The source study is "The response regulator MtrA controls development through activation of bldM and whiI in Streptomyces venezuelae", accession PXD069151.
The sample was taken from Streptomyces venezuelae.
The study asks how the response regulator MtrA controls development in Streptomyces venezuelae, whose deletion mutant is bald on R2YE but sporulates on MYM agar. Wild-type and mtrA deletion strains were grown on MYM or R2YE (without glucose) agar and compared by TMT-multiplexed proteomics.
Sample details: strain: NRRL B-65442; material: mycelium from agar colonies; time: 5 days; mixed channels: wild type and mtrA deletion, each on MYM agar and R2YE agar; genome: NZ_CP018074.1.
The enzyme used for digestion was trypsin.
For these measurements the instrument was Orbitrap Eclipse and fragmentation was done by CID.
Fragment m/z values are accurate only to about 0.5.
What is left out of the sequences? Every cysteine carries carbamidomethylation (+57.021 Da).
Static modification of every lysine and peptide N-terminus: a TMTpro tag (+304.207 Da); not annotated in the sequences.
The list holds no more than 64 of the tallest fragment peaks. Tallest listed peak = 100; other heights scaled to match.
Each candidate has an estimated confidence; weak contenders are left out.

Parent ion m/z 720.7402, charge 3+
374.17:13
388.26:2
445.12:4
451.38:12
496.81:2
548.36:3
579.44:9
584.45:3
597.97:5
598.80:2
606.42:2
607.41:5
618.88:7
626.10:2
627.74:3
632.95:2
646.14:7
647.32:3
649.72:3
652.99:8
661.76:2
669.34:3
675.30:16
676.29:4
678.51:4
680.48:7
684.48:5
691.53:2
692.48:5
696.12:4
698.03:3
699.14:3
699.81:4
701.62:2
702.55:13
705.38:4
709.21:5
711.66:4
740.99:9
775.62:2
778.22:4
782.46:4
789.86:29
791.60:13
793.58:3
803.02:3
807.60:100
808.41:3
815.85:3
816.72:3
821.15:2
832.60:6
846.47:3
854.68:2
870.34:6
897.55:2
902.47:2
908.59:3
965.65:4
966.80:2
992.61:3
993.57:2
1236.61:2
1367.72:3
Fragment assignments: y1 451.38, y2 579.44, y3 680.48, y4 793.58, b7^2 584.45, b9 1367.72, b9^2 684.48, b10^2 740.99, b11^2 791.60, b8-H2O 1236.61, b9-H2O^2 675.30
Ranked matches:
  VQDLYDESILTQK (prob. 90%)
PTMs: only the fixed ones
Molecular formula: C84[13C]14H160N18[15N]4O31
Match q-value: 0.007
Species: Streptomyces venezuelae
Stretches of unproven order: V1-E7, S8-I9